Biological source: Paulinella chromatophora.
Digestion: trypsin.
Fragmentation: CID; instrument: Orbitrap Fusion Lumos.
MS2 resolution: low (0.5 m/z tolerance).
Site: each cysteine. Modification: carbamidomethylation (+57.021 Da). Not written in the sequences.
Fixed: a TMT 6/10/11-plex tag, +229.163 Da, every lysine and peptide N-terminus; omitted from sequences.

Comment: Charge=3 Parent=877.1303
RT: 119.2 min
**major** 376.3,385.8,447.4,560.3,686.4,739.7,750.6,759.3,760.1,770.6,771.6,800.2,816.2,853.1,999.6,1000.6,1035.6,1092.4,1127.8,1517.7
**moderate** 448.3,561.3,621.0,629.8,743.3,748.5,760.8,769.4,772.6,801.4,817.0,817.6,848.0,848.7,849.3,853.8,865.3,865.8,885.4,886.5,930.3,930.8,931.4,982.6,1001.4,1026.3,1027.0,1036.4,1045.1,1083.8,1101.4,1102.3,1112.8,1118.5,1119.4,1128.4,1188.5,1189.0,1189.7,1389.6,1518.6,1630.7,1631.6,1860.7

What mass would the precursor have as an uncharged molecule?
2628.369 Da; that is (m/z − 1.00728) times 3.

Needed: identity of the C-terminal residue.
K = lysine.

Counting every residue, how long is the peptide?
Its length is 19 residues.

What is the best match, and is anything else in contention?
YYEDPFGSSLEINDPIIAK
Estimated confidence: 0.99
Alternatives: none

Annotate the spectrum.
447.4 (y2+) | 1092.4 (b17++) | 770.6 (y5+) | 560.3 (y3+) | 376.3 (y1+) | 816.2 (b12++) | 999.6 (y7+) | 759.3 (b11++) | 1127.8 (b18++) | 771.6 (y5+ isotope) | 1000.6 (y7+ isotope) | 1035.6 (b16++) | 385.8 (y5++) | 1517.7 (b11+) | 800.2 (b4+) | 750.6 (b11-H2O++) | 885.4 (y6+) | 1518.6 (b11+ isotope) | 1188.5 (b8+) | 930.3 (b14++) | 1112.8 (y8+) | 1101.4 (b7+) | 1630.7 (b12+) | 1119.4 (y18++) | 561.3 (y3+ isotope) | 448.3 (y2+ isotope) | 982.6 (y7-NH3+) | 1631.6 (b12+ isotope) | 801.4 (b4+ isotope) | 1102.3 (b7+ isotope)

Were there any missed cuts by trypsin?
It has none.

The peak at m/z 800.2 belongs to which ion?
The peak at m/z 800.2 is b4+: the first 4 residues (YYED), charge 1+.

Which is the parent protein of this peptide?
Serine hydroxymethyltransferase (gylA, B1X4T2), residues 4 to 22.

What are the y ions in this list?
y1, y2, y3, y5, y6, y7, y8 and y18.